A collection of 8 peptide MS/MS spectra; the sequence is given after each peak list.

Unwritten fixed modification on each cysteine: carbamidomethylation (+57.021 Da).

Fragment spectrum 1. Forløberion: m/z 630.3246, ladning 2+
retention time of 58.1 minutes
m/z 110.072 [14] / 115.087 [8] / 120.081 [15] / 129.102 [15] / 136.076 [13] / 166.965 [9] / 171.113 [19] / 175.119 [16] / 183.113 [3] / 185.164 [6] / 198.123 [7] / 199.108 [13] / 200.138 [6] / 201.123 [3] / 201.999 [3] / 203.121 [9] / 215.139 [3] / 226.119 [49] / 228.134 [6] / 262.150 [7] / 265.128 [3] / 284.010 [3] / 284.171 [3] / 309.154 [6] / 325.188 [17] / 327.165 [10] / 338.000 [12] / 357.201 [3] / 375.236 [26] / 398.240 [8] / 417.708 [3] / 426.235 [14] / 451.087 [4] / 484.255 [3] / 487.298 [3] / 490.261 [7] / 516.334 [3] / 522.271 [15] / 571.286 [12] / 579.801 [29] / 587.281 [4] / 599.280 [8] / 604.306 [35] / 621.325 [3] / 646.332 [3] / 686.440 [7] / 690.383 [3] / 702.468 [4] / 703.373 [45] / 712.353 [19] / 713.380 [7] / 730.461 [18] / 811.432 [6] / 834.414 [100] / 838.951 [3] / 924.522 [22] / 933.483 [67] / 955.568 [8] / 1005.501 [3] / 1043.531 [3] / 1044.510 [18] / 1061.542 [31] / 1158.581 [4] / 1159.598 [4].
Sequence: TPQVMVNDLSR, 99%
Formula: C52H90N16O18S
Precursor error: +0.5 ppm
Taxon: Homo sapiens
Annotated peaks: y1 (175.12), y2 (262.15), y3 (375.24), y4 (490.26), y5 (604.31), y6 (703.37), y7 (834.41), y7++ (417.71), y8 (933.48), y9 (1061.54), y10 (1158.58), y10++ (579.80), b2 (199.11), b3 (327.17), b4 (426.24), y5-NH3 (587.28), y9-H2O (1043.53), y9-NH3 (1044.51), y9-H2O++ (522.27), y10-NH3++ (571.29), b3-H2O (309.15), a2 (171.11), a4 (398.24), prec-H2O++ (621.33), int LS-H2O (183.11), int PQ-CO (198.12), int QV-CO (200.14), int LS (201.12), int PQ (226.12), int QV (228.13), int PQV (325.19)

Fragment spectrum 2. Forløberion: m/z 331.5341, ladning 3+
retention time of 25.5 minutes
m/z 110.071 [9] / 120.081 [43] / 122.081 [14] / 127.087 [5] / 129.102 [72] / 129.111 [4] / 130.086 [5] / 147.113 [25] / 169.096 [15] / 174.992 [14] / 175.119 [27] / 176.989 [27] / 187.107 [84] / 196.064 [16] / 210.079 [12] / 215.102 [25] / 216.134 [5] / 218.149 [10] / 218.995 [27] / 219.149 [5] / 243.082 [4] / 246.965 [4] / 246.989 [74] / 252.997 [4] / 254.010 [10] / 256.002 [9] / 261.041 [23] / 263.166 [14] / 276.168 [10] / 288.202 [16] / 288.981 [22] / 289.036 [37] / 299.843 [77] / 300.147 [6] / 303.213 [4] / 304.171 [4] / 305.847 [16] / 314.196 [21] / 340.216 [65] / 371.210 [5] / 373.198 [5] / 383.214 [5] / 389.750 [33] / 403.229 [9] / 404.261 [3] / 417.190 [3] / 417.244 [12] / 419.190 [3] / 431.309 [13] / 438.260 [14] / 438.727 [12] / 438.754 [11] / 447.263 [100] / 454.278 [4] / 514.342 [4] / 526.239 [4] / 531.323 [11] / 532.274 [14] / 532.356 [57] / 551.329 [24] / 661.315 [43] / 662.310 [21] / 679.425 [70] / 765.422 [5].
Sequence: VDVFTKRK, 99%
Formula: C45H77N13O12
Precursor error: -1.0 ppm
Taxon: Homo sapiens
Annotated peaks: y1 (147.11), y2 (303.21), y3 (431.31), y4 (532.36), y5 (679.43), y5++ (340.22), y6++ (389.75), y7++ (447.26), b2 (215.10), y1-H2O (129.10), y1-NH3 (130.09), y4-H2O (514.34), y7-H2O++ (438.26), y7-NH3++ (438.75), a2 (187.11), immonium F (120.08)

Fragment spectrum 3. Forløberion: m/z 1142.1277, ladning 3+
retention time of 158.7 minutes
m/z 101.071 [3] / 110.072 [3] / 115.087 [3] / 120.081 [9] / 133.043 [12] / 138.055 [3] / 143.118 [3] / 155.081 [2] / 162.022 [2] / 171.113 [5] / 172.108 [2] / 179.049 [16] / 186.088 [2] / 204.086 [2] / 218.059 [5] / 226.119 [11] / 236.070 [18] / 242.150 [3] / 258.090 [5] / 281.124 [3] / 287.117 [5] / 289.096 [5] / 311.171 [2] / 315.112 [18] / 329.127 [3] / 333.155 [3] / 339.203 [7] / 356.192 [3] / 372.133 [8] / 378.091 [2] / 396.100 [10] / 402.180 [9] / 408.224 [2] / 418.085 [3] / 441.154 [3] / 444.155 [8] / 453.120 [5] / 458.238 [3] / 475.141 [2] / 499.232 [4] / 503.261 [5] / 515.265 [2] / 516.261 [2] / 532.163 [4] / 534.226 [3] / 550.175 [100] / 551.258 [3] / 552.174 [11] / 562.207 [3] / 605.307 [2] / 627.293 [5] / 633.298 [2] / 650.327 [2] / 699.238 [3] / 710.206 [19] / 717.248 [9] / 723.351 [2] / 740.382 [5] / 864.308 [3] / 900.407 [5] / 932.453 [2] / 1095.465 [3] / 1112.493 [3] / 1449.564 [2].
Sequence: AVANFFSGSCAPCADGTDFPQLCQLCPGCGC, 90%
Formula: C141H210N40O48S6
Precursor error: +2.0 ppm
Taxon: Homo sapiens
Annotated peaks: y1 (179.05), y2 (236.07), y3 (396.10), y4 (453.12), y5 (550.18), y6 (710.21), y12 (1449.56), b2 (171.11), b3 (242.15), b4 (356.19), b5 (503.26), b6 (650.33), b11 (1112.49), y2-H2O (218.06), y3-H2O (378.09), b6-NH3 (633.30), b11-NH3 (1095.47), a2 (143.12), int PG (155.08), int AN (186.09), int PQ (226.12), int PC (258.09), int CQ (289.10), int CPG (315.11), int CAP (329.13), int ANF (333.16), int PQL (339.20), int PGCG (372.13), int QLC (402.18), int PCAD (444.16), int CPGC (475.14), int PQLC (499.23), int LCQL (515.27), int CQLC (562.21), int PQLCQ (627.29), immonium Q (101.07), immonium F (120.08), immonium C(cam) (133.04)

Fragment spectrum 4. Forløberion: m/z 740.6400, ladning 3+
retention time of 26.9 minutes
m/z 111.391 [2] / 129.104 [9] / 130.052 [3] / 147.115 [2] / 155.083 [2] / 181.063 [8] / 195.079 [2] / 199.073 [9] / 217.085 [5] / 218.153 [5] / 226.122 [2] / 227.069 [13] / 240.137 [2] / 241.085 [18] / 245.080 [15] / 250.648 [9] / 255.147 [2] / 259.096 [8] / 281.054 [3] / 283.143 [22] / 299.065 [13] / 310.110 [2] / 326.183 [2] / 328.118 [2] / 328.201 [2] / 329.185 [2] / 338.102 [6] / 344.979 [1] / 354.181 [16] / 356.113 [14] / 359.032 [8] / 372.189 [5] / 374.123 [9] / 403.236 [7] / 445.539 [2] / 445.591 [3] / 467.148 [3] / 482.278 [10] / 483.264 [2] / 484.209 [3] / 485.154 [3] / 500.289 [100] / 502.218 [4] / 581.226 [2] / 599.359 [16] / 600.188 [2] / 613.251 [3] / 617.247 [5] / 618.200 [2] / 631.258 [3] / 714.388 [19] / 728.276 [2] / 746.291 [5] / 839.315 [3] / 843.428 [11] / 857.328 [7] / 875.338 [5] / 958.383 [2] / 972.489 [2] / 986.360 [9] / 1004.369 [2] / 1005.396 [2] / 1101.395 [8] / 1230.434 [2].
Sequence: EDEEDKEEDEEEDVPGQAK, 99%
Formula: C88H134N22O45
Precursor error: +4.9 ppm
Taxon: Homo sapiens
Annotated peaks: y1 (147.12), y2 (218.15), y4 (403.24), y5 (500.29), y5++ (250.65), y6 (599.36), y7 (714.39), y8 (843.43), b2 (245.08), b3 (374.12), b5 (618.20), b6 (746.29), b7 (875.34), y1-H2O (129.10), y3-H2O (328.20), y3-NH3 (329.19), y5-NH3 (483.26), b2-H2O (227.07), b3-H2O (356.11), b4-H2O (485.15), b5-H2O (600.19), b6-H2O (728.28), b7-H2O (857.33), b8-H2O (986.36), b9-H2O (1101.40), b10-H2O (1230.43), a2 (217.09), int PG (155.08), int EE-H2O (241.09), int EE (259.10), int PGQ (283.14), int PGQA (354.18), int EEDK (502.22)

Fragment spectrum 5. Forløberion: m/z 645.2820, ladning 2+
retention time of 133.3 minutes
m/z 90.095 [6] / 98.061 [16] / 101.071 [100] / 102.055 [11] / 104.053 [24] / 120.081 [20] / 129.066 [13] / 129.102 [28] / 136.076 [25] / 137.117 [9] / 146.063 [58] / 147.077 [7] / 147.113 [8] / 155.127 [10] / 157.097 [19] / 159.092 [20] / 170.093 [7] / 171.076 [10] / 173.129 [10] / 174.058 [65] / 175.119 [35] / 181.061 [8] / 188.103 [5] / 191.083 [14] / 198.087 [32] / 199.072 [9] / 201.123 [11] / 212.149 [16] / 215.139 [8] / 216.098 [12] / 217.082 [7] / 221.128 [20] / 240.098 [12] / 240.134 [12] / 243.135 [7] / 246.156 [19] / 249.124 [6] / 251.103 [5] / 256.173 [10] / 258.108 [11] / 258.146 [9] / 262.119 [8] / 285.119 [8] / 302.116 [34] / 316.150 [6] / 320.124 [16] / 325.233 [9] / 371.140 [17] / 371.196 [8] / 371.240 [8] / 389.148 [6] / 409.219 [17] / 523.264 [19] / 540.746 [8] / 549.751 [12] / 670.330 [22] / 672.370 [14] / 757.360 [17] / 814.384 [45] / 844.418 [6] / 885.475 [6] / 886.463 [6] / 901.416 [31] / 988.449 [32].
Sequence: (ac)-MQSSGSFNYAR, 99%
Formula: C54H80N16O19S
Precursor error: -0.9 ppm
Taxon: Homo sapiens
Annotated peaks: y1 (175.12), y2 (246.16), y3 (409.22), y4 (523.26), y5 (670.33), y6 (757.36), y7 (814.38), y8 (901.42), y9 (988.45), b1 (174.06), b2 (302.12), b3 (389.15), y10-H2O++ (549.75), b3-H2O (371.14), a1 (146.06), int QS-CO (188.10), int QS-H2O (198.09), int QS (216.10), int FN (262.12), immonium Q (101.07), immonium M (104.05), immonium F (120.08), immonium Y (136.08)

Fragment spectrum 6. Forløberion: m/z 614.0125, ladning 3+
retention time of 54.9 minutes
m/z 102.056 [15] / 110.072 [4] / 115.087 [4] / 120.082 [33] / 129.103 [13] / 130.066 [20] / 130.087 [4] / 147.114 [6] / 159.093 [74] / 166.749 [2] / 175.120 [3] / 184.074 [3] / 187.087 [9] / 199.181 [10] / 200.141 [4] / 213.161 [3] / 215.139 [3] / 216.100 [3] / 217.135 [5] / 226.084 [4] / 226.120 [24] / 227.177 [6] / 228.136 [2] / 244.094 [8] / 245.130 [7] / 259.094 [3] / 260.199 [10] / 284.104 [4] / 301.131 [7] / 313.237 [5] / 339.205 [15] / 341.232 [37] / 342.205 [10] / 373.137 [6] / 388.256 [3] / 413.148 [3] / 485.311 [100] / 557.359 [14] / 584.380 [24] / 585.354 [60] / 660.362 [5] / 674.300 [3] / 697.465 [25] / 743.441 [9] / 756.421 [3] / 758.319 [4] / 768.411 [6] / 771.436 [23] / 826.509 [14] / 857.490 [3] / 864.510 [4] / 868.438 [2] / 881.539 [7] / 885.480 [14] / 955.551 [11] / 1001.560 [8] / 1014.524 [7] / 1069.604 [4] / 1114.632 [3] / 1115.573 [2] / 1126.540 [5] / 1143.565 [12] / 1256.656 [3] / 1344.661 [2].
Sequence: RALPFWNEEIVPQIK, 99%
Formula: C87H134N22O22
Precursor error: +6.2 ppm
Annotated peaks: y1 (147.11), y2 (260.20), y3 (388.26), y4 (485.31), y5 (584.38), y6 (697.47), y7 (826.51), y8 (955.55), y9 (1069.60), b3 (341.23), b5 (585.35), b6 (771.44), b7 (885.48), b8 (1014.52), b9 (1143.57), b10 (1256.66), y1-H2O (129.10), y1-NH3 (130.09), b9-NH3 (1126.54), a3 (313.24), a5 (557.36), a6 (743.44), a9 (1115.57), int IV (213.16), int NE-CO (216.10), int PF-CO (217.14), int NE-H2O (226.08), int PQ (226.12), int NE (244.09), int PF (245.13), int EE (259.09), int WN (301.13), int PQI (339.21), int EIV (342.21), int NEE (373.14), int PFWNE (674.30), immonium E (102.06), immonium F (120.08), immonium W (159.09)

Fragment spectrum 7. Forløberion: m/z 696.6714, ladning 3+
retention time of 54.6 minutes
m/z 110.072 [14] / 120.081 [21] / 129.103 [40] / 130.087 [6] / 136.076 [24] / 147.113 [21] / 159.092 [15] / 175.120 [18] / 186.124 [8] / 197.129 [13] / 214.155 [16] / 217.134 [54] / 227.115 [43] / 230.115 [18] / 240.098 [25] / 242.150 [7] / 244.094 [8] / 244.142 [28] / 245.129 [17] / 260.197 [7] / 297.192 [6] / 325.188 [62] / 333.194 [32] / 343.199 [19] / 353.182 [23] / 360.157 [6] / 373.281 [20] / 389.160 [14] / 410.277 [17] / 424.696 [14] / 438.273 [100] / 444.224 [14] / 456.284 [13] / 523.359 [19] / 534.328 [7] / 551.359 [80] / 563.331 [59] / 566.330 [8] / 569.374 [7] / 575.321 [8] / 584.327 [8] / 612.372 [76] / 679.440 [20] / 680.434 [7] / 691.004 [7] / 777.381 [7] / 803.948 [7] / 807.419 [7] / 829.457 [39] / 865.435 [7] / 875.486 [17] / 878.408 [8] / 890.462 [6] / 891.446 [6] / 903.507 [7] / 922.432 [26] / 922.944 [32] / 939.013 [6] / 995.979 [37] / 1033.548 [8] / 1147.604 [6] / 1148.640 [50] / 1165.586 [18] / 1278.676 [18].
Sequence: PFDDSLEHEKLTVDEWK, 99%
Formula: C94H138N22O32
Precursor error: +3.6 ppm
Taxon: Homo sapiens
Annotated peaks: y1 (147.11), y2 (333.19), y6 (777.38), y7 (890.46), y9 (1147.60), y13++ (807.42), y15++ (922.43), y16++ (995.98), b2 (245.13), b3 (360.16), b15++ (878.41), y1-H2O (129.10), y1-NH3 (130.09), y3-H2O (444.22), b2-H2O (227.12), a2 (217.13), prec-NH3+++ (691.00), immonium H (110.07), immonium F (120.08), immonium W (159.09)

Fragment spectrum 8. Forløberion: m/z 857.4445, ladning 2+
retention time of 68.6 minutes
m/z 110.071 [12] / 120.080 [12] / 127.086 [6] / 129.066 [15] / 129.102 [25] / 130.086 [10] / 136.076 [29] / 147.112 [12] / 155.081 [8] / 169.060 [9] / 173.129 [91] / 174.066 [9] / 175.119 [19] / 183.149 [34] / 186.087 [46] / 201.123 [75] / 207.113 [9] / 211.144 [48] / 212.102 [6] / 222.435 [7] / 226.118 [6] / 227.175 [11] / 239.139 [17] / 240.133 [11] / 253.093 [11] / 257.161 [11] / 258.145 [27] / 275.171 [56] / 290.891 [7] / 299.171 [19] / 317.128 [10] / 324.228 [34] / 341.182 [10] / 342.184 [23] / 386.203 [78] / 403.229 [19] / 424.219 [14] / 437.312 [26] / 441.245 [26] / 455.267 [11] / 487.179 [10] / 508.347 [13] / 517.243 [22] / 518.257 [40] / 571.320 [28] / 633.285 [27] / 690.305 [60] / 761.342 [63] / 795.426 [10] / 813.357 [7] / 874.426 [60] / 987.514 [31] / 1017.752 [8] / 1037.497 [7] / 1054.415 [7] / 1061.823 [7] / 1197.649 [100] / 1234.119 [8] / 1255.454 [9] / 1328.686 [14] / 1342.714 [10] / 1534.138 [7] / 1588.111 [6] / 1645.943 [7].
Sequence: SLGQMPIIIAGN(deam)DQQK, 99%
Formula: C73H124N20O25S
Precursor error: -1.3 ppm
Taxon: Homo sapiens
Annotated peaks: y1 (147.11), y2 (275.17), y3 (403.23), y4 (518.26), y5 (633.29), y6 (690.31), y7 (761.34), y8 (874.43), y9 (987.51), y11 (1197.65), y12 (1328.69), b2 (201.12), b3 (258.15), b4 (386.20), b5 (517.24), y1-H2O (129.10), y1-NH3 (130.09), y2-H2O (257.16), b3-H2O (240.13), a2 (173.13), int AG (129.07), int PI-CO (183.15), int GQ (186.09), int PI (211.14), int II (227.18), int LGQ (299.17), int GQM (317.13), int PII (324.23), int MPI (342.18), int PIII (437.31), int MPII (455.27), int N(deam)DQQ (487.18), int PIIIA (508.35)

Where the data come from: Sample: Homo sapiens. Spectra were acquired by HCD fragmentation.